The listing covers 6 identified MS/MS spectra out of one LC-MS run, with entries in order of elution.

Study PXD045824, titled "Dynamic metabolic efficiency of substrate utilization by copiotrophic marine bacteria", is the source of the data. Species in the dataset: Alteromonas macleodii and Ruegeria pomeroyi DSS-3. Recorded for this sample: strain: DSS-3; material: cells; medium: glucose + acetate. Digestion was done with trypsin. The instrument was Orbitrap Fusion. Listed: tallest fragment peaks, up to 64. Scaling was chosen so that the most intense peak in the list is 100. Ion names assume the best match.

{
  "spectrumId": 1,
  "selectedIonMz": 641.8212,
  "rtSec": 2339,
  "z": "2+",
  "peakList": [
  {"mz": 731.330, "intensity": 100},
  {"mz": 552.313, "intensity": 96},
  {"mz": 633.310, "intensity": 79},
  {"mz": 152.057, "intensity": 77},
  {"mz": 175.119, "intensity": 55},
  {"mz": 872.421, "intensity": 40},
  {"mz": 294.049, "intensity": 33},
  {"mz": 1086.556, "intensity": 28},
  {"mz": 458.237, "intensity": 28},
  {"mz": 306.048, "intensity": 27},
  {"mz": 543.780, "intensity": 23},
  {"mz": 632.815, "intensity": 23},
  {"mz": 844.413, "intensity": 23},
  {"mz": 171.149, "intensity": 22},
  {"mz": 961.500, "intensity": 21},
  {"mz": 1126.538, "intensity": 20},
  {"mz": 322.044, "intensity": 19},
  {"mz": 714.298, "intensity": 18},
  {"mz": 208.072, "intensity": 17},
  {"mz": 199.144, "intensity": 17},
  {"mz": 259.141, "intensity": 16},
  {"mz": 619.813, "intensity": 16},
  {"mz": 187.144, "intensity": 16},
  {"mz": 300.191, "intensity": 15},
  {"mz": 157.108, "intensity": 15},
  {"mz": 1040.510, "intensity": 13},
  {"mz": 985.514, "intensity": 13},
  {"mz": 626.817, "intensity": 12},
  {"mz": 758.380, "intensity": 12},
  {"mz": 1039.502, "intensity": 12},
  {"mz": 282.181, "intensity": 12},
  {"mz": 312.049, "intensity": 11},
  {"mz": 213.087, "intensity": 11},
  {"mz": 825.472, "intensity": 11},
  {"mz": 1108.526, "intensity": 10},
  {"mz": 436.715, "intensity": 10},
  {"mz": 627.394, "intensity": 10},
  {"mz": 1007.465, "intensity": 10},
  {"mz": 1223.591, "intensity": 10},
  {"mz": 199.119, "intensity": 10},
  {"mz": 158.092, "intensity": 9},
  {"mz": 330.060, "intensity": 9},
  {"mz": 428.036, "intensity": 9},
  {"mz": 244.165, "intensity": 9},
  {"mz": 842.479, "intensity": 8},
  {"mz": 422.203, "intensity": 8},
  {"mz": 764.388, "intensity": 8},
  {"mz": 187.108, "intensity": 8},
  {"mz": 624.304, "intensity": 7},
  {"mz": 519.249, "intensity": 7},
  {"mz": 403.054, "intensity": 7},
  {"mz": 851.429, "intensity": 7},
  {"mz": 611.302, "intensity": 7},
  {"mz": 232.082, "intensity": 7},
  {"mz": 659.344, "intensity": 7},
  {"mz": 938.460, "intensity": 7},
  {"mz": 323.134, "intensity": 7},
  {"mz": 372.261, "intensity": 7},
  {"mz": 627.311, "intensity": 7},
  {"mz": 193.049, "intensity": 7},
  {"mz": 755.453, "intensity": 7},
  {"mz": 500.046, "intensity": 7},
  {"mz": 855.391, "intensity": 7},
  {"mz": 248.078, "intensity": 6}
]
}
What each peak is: 175.12: y1 +R | 552.31: y4 +IYT | 764.39: y6 +PD | 851.43: y7 +S | 938.46: y8 +S | 1039.50: y9 +T | 1126.54: y10 +S | 519.25: b5 | 731.33: b7 +PD | 844.41: b8 +I | 1007.47: b9 +Y | 1108.53: b10 +T | 157.11: y1-H2O | 158.09: y1-NH3 | 259.14: y2-NH3 | 422.20: y3-NH3 | 714.30: b7-NH3 | 632.82: parent-H2O++ | 633.31: parent-NH3++ | 213.09: internal-PD | 1040.51: y9 13C
Suggested sequence: RSTSSPDIYTR (0.99)
Protein's organism: Ruegeria pomeroyi

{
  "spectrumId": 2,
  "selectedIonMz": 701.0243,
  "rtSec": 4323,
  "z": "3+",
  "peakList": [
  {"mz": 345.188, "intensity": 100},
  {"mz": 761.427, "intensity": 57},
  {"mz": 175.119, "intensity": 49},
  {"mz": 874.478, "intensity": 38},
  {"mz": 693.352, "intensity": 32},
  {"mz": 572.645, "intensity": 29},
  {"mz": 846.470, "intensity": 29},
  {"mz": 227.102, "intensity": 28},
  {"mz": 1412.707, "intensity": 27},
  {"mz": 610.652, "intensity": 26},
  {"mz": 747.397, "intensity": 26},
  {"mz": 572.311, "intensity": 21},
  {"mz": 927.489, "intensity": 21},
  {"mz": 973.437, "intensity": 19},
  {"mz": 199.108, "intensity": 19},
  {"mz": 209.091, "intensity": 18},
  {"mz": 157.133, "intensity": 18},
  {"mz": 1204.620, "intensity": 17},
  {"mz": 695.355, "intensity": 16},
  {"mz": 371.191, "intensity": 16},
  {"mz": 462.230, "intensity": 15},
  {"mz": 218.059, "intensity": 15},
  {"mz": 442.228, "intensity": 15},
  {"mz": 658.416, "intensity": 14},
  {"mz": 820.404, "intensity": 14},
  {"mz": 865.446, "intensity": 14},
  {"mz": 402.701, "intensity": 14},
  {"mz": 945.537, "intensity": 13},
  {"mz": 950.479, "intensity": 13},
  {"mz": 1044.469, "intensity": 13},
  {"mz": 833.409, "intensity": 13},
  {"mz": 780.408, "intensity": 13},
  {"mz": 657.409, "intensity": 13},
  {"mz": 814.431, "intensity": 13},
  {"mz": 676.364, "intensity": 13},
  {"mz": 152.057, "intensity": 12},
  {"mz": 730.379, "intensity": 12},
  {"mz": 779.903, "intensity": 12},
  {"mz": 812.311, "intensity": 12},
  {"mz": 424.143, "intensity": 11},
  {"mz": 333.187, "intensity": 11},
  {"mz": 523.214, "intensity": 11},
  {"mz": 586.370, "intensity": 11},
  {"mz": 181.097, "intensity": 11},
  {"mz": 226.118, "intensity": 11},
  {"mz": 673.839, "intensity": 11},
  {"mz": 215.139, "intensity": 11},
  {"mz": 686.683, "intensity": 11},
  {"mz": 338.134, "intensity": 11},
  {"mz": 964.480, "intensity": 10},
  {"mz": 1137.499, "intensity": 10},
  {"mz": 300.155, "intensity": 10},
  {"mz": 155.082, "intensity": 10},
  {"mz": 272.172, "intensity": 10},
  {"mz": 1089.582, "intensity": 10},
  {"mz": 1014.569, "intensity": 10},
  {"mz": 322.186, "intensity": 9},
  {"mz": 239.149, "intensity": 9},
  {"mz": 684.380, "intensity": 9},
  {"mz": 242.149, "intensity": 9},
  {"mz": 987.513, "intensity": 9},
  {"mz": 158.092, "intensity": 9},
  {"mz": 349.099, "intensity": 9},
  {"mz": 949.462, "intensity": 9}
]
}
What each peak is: 175.12: y1 +R | 333.19: y3 +GT | 462.23: y4 +E | 345.19: y6++ +AR | 402.70: y7++ +D | 673.84: y13++ | 730.38: y14++ +I | 610.65: y17+++ +DRV | 927.49: b9 | 1412.71: b14 | 158.09: y1-NH3 | 973.44: y9-NH3 | 1044.47: y10-NH3 | 695.36: parent-NH3+++ | 242.15: internal-IAG | 371.19: internal-IAGE
Suggested sequence: AAEDRVITAIAGEDAREGTR (0.90)
Protein's organism: Ruegeria pomeroyi

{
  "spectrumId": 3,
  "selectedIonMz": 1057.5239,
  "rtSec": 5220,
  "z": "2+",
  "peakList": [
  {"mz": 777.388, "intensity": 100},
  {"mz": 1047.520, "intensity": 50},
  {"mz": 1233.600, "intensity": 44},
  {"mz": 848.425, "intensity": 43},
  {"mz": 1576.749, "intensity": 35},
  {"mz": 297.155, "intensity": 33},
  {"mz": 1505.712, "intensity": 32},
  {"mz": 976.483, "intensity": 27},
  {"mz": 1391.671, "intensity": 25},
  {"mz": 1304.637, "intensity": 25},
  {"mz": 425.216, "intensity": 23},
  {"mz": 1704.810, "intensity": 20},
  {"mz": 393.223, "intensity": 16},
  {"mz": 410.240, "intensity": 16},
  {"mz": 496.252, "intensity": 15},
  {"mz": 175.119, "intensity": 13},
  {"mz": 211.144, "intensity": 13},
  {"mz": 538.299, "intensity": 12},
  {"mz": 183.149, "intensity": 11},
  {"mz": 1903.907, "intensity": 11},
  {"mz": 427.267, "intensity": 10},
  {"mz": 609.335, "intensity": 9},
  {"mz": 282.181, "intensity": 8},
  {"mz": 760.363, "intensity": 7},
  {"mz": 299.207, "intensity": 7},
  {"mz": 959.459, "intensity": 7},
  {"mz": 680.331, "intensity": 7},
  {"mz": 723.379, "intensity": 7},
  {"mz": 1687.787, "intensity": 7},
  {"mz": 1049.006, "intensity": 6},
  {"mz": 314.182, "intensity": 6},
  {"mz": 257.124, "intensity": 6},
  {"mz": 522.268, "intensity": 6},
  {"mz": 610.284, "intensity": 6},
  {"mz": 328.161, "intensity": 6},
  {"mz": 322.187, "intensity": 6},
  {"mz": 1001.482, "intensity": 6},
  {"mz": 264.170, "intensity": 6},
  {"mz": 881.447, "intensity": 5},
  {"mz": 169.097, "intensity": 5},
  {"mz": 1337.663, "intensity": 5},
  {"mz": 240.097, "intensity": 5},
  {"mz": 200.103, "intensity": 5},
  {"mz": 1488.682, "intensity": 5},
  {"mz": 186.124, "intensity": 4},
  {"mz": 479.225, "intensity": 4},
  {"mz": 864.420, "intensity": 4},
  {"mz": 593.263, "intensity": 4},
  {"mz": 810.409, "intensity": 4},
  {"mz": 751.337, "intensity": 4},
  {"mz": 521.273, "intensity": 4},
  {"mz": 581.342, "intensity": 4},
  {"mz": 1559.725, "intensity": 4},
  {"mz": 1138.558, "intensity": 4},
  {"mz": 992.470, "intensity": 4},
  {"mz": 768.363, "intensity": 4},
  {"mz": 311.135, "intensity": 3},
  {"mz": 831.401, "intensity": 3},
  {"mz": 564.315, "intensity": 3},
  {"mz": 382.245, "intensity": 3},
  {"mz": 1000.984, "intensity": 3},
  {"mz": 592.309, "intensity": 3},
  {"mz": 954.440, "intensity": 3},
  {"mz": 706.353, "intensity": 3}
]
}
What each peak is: 175.12: y1 +R | 322.19: y2 +F | 393.22: y3 +A | 522.27: y4 +E | 680.33: y6 +GT | 777.39: y7 +P | 848.43: y8 +A | 976.48: y9 +Q | 1047.52: y10 +A | 1233.60: y11 +W | 1304.64: y12 +A | 1391.67: y13 +S | 1505.71: y14 +N | 1576.75: y15 +A | 1704.81: y16 +Q | 1903.91: y18 +AQ | 1000.98: y19++ +P | 211.14: b2 +LP | 282.18: b3 +A | 410.24: b4 +Q | 538.30: b5 +Q | 609.34: b6 +A | 723.38: b7 +N | 810.41: b8 +S | 881.45: b9 +A | 1138.56: b11 +WA | 1337.66: b13 +QA | 760.36: y7-NH3 | 831.40: y8-NH3 | 959.46: y9-NH3 | 1488.68: y14-NH3 | 1559.73: y15-NH3 | 1687.79: y16-NH3 | 992.47: y19-NH3++ | 264.17: b3-H2O | 521.27: b5-NH3 | 592.31: b6-NH3 | 706.35: b7-NH3 | 864.42: b9-NH3 | 183.15: a2 | 382.25: a4 | 581.34: a6 | 1049.01: parent-NH3++ | 169.10: internal-PA | 200.10: internal-AQ | 257.12: internal-QQ | 297.16: internal-PAQ | 328.16: internal-AQQ | 425.22: internal-PAQQ | 496.25: internal-PAQQA | 1001.48: y19++ 13C
Suggested sequence: LPAQQANSAWAQAPGTEAFR (0.99)
Protein's organism: Ruegeria pomeroyi

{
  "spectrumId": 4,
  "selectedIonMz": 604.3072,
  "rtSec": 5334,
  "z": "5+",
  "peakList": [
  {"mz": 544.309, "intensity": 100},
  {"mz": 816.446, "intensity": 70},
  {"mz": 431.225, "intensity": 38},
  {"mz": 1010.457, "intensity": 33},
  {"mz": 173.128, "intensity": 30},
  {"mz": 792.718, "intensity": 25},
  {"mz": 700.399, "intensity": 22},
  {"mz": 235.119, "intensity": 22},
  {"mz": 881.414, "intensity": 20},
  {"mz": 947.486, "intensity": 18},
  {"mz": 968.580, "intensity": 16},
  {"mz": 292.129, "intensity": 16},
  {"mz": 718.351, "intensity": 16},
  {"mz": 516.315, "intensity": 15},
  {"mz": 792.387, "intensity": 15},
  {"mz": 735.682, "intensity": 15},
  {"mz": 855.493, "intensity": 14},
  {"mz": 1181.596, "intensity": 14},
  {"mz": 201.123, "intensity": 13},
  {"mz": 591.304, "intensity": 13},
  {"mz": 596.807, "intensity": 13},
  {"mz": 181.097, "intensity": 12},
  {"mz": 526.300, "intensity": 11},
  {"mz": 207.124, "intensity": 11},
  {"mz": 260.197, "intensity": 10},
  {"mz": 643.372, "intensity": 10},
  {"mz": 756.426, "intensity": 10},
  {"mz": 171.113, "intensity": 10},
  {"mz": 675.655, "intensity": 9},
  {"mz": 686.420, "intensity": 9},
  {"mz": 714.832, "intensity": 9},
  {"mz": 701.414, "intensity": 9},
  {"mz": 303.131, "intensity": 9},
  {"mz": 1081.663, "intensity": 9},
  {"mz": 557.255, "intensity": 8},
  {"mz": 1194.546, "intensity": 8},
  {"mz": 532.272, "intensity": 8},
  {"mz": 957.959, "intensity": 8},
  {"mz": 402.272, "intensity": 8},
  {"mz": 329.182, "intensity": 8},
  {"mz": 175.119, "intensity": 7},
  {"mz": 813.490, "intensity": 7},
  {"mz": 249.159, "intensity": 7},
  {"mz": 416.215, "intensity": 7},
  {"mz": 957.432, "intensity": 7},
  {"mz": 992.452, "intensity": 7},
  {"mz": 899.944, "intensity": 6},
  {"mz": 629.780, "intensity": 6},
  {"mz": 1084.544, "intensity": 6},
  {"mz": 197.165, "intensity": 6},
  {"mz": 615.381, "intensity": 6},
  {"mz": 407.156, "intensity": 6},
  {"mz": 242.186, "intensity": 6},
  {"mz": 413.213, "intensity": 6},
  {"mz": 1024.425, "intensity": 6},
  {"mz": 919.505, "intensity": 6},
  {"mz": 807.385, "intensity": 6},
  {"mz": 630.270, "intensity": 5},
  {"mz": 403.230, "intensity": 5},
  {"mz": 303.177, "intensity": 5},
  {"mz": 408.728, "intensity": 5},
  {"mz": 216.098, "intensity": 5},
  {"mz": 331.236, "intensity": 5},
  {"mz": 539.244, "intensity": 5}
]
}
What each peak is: 260.20: y2 +LK | 331.24: y3 +A | 402.27: y4 +A | 816.45: y8 | 408.73: y8++ | 947.49: y9 +M | 1084.54: y10 +H | 1181.60: y11 +P | 591.30: y11++ | 807.39: y15++ | 899.94: y17++ +GK | 735.68: y20+++ +YQD | 792.39: y22+++ +GL | 431.23: b5 | 544.31: b6 +L | 643.37: b7 +V | 700.40: b8 +G | 813.49: b9 +L | 242.19: y2-H2O | 413.21: b5-H2O | 526.30: b6-H2O | 403.23: a5 | 516.32: a6 | 615.38: a7 | 171.11: internal-GL | 207.12: internal-PH-CO | 216.10: internal-SGA | 235.12: internal-PH | 292.13: internal-YQ | 303.13: internal-SSGA | 329.18: internal-SGAL | 407.16: internal-YQD | 416.22: internal-GKTE | 557.26: internal-PTSEAA | 792.72: y22+++ 13C
Suggested sequence: KSSGALVGLYQDGKTEMAPHMPTSEAALK (0.99)
Protein's organism: Ruegeria pomeroyi

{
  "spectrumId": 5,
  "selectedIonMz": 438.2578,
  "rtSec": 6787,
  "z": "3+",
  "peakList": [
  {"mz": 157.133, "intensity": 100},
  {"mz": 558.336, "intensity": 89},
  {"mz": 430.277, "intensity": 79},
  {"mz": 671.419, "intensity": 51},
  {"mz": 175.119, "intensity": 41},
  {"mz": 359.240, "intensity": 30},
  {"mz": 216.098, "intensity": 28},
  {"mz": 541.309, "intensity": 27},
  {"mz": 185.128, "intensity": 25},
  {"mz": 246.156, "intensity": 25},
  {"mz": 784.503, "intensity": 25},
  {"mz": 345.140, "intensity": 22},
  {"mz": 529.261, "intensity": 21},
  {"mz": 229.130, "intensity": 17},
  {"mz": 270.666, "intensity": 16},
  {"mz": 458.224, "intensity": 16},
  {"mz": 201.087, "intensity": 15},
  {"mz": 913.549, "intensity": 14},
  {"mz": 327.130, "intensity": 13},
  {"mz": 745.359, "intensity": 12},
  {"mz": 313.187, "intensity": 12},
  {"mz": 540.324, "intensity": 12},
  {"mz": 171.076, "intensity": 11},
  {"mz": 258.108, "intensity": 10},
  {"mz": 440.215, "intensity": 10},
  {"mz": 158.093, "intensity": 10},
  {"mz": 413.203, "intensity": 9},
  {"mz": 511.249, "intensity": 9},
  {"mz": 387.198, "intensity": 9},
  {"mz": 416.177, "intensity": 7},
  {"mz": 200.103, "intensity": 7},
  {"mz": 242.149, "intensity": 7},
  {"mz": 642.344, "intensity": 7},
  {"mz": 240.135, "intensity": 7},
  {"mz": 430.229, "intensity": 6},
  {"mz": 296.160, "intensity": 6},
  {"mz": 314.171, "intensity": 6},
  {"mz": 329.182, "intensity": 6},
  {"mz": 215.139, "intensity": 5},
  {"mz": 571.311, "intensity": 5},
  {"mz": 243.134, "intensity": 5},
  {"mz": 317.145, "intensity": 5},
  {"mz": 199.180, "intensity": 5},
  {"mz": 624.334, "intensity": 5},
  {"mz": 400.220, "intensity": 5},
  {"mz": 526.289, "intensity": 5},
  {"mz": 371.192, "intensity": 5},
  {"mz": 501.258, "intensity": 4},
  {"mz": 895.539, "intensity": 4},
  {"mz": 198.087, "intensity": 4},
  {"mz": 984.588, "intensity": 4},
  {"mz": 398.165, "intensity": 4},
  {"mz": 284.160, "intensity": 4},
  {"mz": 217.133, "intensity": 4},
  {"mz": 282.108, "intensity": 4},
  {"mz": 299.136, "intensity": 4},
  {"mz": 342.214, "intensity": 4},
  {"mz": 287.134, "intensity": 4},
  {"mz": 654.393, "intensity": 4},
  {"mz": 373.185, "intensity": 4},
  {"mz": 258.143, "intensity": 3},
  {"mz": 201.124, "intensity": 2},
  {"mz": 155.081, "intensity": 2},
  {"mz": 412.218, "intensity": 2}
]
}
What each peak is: 175.12: y1 +R | 246.16: y2 +A | 359.24: y3 +I | 430.28: y4 +A | 558.34: y5 +Q | 671.42: y6 +L | 784.50: y7 +L | 913.55: y8 +E | 984.59: y9 +A | 185.13: b2 +AI | 329.18: b4 +SG | 400.22: b5 +A | 529.26: b6 +E | 642.34: b7 +L | 158.09: y1-NH3 | 229.13: y2-NH3 | 342.21: y3-NH3 | 541.31: y5-NH3 | 654.39: y6-NH3 | 895.54: y8-H2O | 511.25: b6-H2O | 624.33: b7-H2O | 157.13: a2 | 198.09: internal-SGA-H2O | 200.10: internal-QA | 201.09: internal-AE | 201.12: internal-IS | 215.14: internal-EL-CO | 216.10: internal-SGA | 240.14: internal-ISG-H2O | 242.15: internal-LQ | 243.13: internal-EL | 258.11: internal-GAE | 258.14: internal-ISG | 296.16: internal-AEL-H2O | 313.19: internal-LQA | 314.17: internal-AEL | 345.14: internal-SGAE | 371.19: internal-GAEL
Suggested sequence: AISGAELLQAIAR (0.99)
Protein's organism: Ruegeria pomeroyi

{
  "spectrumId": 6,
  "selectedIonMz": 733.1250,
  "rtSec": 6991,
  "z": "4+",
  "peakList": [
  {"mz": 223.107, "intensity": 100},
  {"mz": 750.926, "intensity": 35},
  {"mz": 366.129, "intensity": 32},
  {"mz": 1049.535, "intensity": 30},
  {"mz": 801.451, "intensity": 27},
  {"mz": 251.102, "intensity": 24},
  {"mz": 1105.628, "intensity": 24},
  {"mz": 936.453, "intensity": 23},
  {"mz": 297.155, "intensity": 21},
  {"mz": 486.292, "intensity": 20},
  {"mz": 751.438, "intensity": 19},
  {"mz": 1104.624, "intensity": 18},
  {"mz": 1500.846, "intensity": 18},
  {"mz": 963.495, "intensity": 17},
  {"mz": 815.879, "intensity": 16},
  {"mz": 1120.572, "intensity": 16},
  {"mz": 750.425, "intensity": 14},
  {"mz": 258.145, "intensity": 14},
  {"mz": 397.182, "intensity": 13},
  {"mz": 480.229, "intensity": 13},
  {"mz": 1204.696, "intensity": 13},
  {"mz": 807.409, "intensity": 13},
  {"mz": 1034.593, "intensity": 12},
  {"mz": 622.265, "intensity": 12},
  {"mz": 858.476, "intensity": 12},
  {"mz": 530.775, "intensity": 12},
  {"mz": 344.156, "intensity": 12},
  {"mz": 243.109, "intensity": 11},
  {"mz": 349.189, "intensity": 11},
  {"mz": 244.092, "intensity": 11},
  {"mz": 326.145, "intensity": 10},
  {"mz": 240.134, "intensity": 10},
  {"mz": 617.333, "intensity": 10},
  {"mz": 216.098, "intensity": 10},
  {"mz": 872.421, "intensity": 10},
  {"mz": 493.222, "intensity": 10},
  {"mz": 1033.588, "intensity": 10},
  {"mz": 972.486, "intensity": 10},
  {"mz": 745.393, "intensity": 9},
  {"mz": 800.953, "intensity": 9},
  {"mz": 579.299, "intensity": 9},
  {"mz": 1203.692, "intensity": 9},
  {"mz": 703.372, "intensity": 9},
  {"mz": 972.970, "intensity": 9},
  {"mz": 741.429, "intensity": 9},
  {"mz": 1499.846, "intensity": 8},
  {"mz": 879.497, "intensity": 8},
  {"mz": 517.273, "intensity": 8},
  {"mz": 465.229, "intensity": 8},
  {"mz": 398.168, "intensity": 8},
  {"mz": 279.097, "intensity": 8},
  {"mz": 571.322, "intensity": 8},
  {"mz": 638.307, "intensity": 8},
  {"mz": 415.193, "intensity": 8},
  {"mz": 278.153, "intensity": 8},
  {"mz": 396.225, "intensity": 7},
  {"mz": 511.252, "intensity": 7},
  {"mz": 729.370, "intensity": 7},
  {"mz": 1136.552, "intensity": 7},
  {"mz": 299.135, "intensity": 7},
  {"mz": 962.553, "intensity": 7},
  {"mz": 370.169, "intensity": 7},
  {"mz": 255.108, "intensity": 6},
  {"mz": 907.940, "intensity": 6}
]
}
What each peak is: 486.29: y4 | 617.33: y5 +M | 745.39: y6 +Q | 858.48: y7 +L | 396.23: y10+++ +AEK | 493.22: b4 | 622.27: b5 +E | 638.31: b11++ | 815.88: b14++ +PEE | 872.42: b15++ +L | 907.94: b16++ +A | 258.15: y2-H2O | 465.23: a4
Suggested sequence: (-17.03)-QMLHEIGREPTPEELAEKLQMPLEK (0.90)
Protein's organism: Ruegeria pomeroyi
Probably mixed in: SYDAGVTPAQVAADISTSLAKK (3+, m/z 731.72): 251.10: b2 | 366.13: b3 | 962.55: y9 | 1033.59: y10 | 1104.62: y11 | 1203.69: y12 | 1499.85: y15